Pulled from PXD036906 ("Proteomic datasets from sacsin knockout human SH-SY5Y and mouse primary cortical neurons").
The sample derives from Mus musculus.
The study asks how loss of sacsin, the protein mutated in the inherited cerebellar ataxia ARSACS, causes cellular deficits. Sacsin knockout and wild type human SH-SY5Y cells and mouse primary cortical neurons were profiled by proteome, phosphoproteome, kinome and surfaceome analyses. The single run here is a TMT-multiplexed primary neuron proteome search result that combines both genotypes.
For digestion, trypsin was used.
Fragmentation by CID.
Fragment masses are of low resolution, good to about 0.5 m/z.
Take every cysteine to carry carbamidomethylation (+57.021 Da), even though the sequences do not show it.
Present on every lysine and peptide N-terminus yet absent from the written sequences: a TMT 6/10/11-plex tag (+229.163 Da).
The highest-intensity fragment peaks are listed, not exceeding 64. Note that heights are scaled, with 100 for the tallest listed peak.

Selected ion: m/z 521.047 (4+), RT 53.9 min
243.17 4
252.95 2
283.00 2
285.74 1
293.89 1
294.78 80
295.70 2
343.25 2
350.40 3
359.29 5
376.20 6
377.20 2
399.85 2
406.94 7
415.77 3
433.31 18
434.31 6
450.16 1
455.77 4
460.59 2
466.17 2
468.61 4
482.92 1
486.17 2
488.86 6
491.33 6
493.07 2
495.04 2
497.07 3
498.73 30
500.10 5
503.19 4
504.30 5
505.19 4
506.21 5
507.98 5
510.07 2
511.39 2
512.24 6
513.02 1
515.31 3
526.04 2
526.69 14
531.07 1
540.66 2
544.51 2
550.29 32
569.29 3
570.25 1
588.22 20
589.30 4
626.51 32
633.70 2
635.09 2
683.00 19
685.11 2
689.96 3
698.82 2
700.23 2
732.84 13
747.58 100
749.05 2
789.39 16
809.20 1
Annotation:
  294.78 y3 2+
  343.25 b1
  376.20 y1
  377.20 y1 isotope
  491.33 y2
  569.29 b3-NH3
  570.25 b3-NH3 isotope
  588.22 y3
  589.30 y3 isotope
  626.51 b10 2+
  683.00 b11 2+
  747.58 b12 2+
Candidate: LNEVITSHGAIEPDK
Est. probability: 0.99
Mods: only the fixed ones
Explained intensity: 52%
Bonds covered: 6 of 14
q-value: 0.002
Source protein: Glycylpeptide N-tetradecanoyltransferase 2 (Nmt2, O70311)
Location: 161-175
Order not shown by the fragments: N2-A10